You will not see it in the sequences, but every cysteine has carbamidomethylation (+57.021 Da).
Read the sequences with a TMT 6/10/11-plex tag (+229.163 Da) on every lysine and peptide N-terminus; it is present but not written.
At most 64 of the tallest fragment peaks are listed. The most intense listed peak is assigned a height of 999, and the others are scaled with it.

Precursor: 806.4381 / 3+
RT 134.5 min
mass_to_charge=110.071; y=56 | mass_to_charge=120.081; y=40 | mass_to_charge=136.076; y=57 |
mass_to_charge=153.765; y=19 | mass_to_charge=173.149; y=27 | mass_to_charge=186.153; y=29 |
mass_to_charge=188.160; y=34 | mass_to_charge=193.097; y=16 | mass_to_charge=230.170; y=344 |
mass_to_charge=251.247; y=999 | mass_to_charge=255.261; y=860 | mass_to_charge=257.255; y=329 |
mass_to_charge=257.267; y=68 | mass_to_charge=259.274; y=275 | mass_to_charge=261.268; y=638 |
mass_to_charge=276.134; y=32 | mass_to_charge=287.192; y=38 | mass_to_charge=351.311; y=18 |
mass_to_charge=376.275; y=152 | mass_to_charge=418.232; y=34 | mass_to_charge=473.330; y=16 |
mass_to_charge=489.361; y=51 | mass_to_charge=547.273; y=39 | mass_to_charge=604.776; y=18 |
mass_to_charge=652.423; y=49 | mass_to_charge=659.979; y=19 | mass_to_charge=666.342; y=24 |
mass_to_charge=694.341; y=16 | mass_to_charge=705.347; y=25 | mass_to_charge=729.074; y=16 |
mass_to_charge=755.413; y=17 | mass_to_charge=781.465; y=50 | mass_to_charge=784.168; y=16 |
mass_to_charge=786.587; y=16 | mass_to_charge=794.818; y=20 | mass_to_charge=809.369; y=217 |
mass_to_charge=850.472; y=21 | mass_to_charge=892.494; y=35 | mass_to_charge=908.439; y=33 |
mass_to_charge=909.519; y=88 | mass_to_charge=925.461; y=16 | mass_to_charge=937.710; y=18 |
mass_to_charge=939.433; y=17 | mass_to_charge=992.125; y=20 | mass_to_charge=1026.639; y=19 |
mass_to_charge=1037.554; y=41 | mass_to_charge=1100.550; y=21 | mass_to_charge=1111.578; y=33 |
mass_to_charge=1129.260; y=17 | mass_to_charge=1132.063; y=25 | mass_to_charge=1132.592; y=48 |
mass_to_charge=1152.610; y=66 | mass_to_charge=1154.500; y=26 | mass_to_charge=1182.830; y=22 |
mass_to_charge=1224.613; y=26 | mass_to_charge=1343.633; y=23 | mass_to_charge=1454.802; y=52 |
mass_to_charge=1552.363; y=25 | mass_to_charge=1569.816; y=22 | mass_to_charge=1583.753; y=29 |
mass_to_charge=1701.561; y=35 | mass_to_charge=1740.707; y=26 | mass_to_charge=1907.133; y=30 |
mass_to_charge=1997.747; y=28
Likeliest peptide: GMEFDVKNEQEYLK - 0.99
Chemical formula: C100[13C]12H176N21[15N]3O32S | Precursor error: +0.3 ppm | Explained intensity: 24% | Bonds covered: 12 of 13
Fragment ions: intact tag at 230.170, b5 at 809.369, y1 at 376.275, y5 at 909.519, y7 at 1152.610, imm(Y) at 136.076, y2 at 489.361, y4 at 781.465, y3 at 652.423, imm(F) at 120.081, b3 at 547.273, b1 at 287.192, y5-NH3 at 892.494, b2 at 418.232, b6 at 908.439, b4 at 694.341

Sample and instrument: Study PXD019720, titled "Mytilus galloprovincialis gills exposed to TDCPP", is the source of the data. Material from Mytilus galloprovincialis was analysed. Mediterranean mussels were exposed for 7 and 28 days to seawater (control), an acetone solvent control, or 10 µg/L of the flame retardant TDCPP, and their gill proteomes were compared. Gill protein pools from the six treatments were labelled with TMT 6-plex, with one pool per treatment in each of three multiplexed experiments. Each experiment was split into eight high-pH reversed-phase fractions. Sample conditions: run type: fraction series; material: gills; mixed conditions: control, solvent control (acetone) and TDCPP 10 µg/L at 7 and 28 days; extract: high pH reversed-phase peptide fraction; fraction: fraction 4. Enzyme: trypsin. The measurements were made on LTQ Orbitrap Elite.